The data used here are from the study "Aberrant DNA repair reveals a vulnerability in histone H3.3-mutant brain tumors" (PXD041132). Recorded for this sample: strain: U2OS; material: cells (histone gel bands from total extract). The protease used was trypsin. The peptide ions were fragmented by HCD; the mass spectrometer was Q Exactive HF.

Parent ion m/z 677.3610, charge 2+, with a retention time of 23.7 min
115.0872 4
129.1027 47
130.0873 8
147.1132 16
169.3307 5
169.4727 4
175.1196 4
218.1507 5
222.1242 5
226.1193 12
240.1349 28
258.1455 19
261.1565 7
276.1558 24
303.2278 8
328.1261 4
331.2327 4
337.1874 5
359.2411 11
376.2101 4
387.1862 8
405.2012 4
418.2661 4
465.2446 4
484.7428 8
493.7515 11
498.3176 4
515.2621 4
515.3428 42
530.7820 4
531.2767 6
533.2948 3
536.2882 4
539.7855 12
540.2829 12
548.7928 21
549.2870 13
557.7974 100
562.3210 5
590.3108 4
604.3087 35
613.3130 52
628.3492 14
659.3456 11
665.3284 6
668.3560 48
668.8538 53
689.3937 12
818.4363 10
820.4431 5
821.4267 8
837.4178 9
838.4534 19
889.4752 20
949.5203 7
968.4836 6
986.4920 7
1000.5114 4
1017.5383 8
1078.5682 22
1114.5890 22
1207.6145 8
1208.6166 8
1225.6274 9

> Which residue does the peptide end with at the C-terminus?
Residue: lysine (K).

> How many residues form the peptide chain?
Peptide length = 11 residues.

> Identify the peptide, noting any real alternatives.
(-17.03)-QKPQAERKEEK
Conf.: confident

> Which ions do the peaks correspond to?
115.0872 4 ?
129.1027 47 y1-H2O
130.0873 8 y1-NH3
147.1132 16 y1
169.3307 5 ?
169.4727 4 ?
175.1196 4 ?
218.1507 5 ?
222.1242 5 b2-H2O
226.1193 12 int PQ
240.1349 28 b2
258.1455 19 y2-H2O
261.1565 7 ?
276.1558 24 y2
303.2278 8 ?
328.1261 4 ?
331.2327 4 ?
337.1874 5 b3
359.2411 11 ?
376.2101 4 ?
387.1862 8 y3-H2O
405.2012 4 y3
418.2661 4 ?
465.2446 4 b4
484.7428 8 ?
493.7515 11 ?
498.3176 4 ?
515.2621 4 ?
515.3428 42 ?
530.7820 4 b9-H2O^2+
531.2767 6 b9-NH3^2+
533.2948 3 y4
536.2882 4 b5
539.7855 12 b9^2+
540.2829 12 b9^2+ isotope
548.7928 21 y9-H2O^2+
549.2870 13 y9-NH3^2+
557.7974 100 y9^2+
562.3210 5 ?
590.3108 4 ?
604.3087 35 b10^2+
613.3130 52 ?
628.3492 14 ?
659.3456 11 ?
665.3284 6 b6
668.3560 48 precursor-H2O^2+
668.8538 53 precursor-NH3^2+
689.3937 12 y5
818.4363 10 y6
820.4431 5 ?
821.4267 8 b7
837.4178 9 ?
838.4534 19 ?
889.4752 20 y7
949.5203 7 b8
968.4836 6 ?
986.4920 7 ?
1000.5114 4 y8-NH3
1017.5383 8 y8
1078.5682 22 b9
1114.5890 22 y9
1207.6145 8 b10
1208.6166 8 b10 isotope
1225.6274 9 ?

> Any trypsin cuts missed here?
missed=2; after R7 and K8.

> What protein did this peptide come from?
Elongation factor 1-gamma (EEF1G, P26641), residues 242 to 252.

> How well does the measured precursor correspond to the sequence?
m/z (calc) = 677.3597; error = +1.9 ppm.